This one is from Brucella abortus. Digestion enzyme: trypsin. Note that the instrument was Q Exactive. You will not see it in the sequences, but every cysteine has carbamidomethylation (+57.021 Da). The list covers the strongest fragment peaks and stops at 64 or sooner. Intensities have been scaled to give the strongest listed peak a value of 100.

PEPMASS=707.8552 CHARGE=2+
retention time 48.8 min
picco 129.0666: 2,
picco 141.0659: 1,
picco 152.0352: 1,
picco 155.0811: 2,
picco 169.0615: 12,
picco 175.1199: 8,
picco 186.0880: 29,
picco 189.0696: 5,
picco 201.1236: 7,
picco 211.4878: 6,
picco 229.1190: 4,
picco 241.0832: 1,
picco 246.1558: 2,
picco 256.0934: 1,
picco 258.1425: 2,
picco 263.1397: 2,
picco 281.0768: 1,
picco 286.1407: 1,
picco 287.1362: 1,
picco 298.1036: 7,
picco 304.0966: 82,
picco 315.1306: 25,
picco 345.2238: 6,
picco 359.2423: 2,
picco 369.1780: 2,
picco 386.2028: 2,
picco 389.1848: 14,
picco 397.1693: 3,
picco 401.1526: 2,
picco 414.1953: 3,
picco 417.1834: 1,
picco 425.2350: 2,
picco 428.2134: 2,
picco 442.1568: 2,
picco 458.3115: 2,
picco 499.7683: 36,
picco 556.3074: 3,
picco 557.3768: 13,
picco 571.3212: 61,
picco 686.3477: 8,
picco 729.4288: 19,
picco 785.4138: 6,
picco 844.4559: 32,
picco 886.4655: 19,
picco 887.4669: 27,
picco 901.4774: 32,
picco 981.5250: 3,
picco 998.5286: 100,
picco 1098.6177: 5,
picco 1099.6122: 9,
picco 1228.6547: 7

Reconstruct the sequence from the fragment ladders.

Precursor neutral mass is 1413.696 Da (m/z 707.8552, charge state 2+).

Starting from water plus a proton (19.018), the y series reads from the C-terminus:
y1 175.1199: +156.1021 = R
y2 246.1558: +71.0359 = A
y3 359.2423: +113.0865 = L/I
y4 458.3115: +99.0692 = V
y5 557.3768: +99.0653 = V
y7 729.4288: +172.0520 = possibly D + G
y8 844.4559: +115.0271 = possibly D
y9 901.4774: +57.0215 = G
y10 998.5286: +97.0512 = P
What is left from the last y ion to MH+: 416.17 = a gap, left open

b series (read from the N-terminus; start 1.007, a proton):
b2 189.0696: +188.0623 = possibly G + M, or S + T
b3 304.0966: +115.0270 = D
b4 417.1834: +113.0868 = L/I

Reading, N- to C-terminus: [gap 188.0623]DLPG[gap 115.0271][gap 172.0520]VVLAR (unresolved stretches are given as masses). L stands for leucine or isoleucine, which have the same mass.

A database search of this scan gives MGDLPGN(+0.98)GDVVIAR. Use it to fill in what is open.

188.0623 Da is MG, whose residues add up to 188.062.
115.0271 Da is N(+0.98), whose residues add up to 115.027.
172.0520 Da is GD, whose residues add up to 172.048.
The peptide's calculated mass is 1413.692 Da.

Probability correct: 0.99
What each peak is: y10 = 998.5286, b3 = 304.0966, y10++ = 499.7683, y9 = 901.4774, y8 = 844.4559, y7 = 729.4288, a4 = 389.1848, y5 = 557.3768, y1 = 175.1199, int. DL-CO = 201.1236, b2 = 189.0696, int. DL = 229.1190, y11++ = 556.3074, y4 = 458.3115, y2 = 246.1558, y3 = 359.2423, int. PG = 155.0811, int. PGN(+0.98)GD = 442.1568, int. GDL = 286.1407, b4 = 417.1834